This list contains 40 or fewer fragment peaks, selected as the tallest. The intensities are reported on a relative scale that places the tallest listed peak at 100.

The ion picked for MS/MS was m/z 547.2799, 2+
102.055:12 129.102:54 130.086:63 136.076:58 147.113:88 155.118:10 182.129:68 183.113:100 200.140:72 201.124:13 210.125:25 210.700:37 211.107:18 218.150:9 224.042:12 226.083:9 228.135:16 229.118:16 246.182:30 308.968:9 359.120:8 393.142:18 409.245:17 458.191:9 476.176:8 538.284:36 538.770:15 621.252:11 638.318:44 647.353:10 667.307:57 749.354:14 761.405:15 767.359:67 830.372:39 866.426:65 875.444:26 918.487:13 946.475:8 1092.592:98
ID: QVVENDYVK
Confidence: 0.99
Formula: C48H76N12O17
Calculated mass: 1092.5451 Da
Bond coverage: 6 of 8
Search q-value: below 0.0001
Observed mass: 1092.545 Da
Peak annotations:
* 147.113 = y1
* 200.140 = a2
* 767.359 = y6
* 866.426 = y7
* 130.086 = y1-NH3
* 136.076 = Y immonium
* 667.307 = b6-H2O
* 129.102 = y1-H2O
* 638.318 = y5
* 830.372 = b7-H2O
* 538.284 = precursor-H2O 2+
* 246.182 = y2
* 210.125 = b2-H2O
* 393.142 = internal NDY
* 211.107 = b2-NH3
* 409.245 = y3
* 229.118 = internal VE
* 228.135 = b2
* 538.770 = precursor-NH3 2+
* 749.354 = y6-H2O
* 201.124 = internal VE-CO
* 102.055 = E immonium
* 458.191 = internal VEND
* 359.120 = internal END

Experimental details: Taxon: Bacillus subtilis subsp. subtilis str. 168. Recorded for this sample: strain: 168. The proteins had been digested by trypsin. For these measurements the instrument was Q Exactive.